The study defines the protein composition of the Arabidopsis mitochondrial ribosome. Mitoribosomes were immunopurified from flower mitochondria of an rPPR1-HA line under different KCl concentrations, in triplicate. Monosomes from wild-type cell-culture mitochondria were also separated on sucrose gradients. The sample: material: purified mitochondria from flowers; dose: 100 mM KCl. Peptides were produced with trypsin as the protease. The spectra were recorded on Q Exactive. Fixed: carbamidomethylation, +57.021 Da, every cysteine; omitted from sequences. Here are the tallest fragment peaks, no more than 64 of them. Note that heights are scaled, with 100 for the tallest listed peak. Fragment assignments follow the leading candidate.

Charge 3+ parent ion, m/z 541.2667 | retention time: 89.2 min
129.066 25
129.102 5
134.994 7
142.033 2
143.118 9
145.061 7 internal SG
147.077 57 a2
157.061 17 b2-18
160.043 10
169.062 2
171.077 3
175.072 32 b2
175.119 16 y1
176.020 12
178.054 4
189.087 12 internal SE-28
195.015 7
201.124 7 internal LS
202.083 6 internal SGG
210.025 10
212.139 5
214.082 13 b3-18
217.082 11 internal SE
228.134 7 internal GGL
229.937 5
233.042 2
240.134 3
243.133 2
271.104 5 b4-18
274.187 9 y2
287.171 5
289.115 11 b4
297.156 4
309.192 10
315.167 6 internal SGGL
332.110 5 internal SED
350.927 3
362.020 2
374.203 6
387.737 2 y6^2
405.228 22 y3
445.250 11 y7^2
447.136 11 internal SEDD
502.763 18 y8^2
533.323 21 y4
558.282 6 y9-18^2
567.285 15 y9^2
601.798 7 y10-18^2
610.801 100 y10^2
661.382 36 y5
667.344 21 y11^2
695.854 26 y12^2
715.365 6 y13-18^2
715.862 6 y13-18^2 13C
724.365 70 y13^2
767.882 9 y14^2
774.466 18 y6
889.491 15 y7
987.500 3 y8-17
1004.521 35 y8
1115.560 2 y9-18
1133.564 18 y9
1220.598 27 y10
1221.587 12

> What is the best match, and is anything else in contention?
SSGGLSEDDIQKMVR - very high

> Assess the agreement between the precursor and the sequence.
Calculated m/z 541.2665 implies an error of +0.3 ppm.

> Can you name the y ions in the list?
y1, y2, y3, y4, y5, y6, y7, y8, y9, y10, y11, y12, y13 and y14.

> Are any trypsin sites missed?
1, after K12.

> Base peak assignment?
The ion y10^2 accounts for m/z 610.801: the last 10 residues (SEDDIQKMVR), charge 2+.